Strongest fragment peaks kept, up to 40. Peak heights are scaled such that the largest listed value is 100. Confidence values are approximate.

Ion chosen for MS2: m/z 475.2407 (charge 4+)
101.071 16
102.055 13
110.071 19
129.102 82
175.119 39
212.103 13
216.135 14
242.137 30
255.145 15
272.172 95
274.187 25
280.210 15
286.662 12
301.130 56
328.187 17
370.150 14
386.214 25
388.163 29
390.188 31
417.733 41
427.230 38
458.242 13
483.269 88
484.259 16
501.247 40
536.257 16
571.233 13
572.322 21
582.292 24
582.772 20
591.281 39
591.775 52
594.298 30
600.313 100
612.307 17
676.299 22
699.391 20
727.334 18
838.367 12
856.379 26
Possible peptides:
* YHSLVVQSKEDEPNPR, probability 99%
Calculated monoisotopic mass: 1896.9330 Da | Error: +0.4 ppm | Explained intensity: 70% | Backbone bonds with an ion: 13 of 15 | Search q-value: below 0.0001 | From protein: Anthranilate phosphoribosyltransferase (trpD, B2ULG6) | Protein's organism: Akkermansia muciniphila | Observed mass: 1896.934 Da | Stretches of unproven order: Y1-H2, S8-K9
Assignments:
101.071 16 imm Q
102.055 13 imm E
110.071 19 imm H
129.102 82 none
175.119 39 y1
212.103 13 int(PN)
216.135 14 int(SK)
242.137 30 y4(2+)
255.145 15 y2-NH3
272.172 95 y2
274.187 25 none
280.210 15 none
286.662 12 none
301.130 56 b2
328.187 17 none
370.150 14 b3-H2O
386.214 25 y3
388.163 29 b3
390.188 31 none
417.733 41 none
427.230 38 none
458.242 13 none
483.269 88 y4
484.259 16 none
501.247 40 b4
536.257 16 y9(2+)
571.233 13 none
572.322 21 a5
582.292 24 none
582.772 20 none
591.281 39 y10-H2O(2+)
591.775 52 y10-NH3(2+)
594.298 30 y5-H2O
600.313 100 b5
612.307 17 y5
676.299 22 none
699.391 20 b6
727.334 18 y6
838.367 12 y7-H2O
856.379 26 y7

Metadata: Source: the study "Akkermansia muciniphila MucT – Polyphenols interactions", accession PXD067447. The sample under study is from Akkermansia muciniphila ATCC BAA-835. Sample conditions: strain: MucT (ATCC BAA-835); material: cells; medium: basal medium; treatment: vehicle control; time: 12 h. The sample was digested using trypsin. Acquired on Orbitrap Exploris 480 with HCD.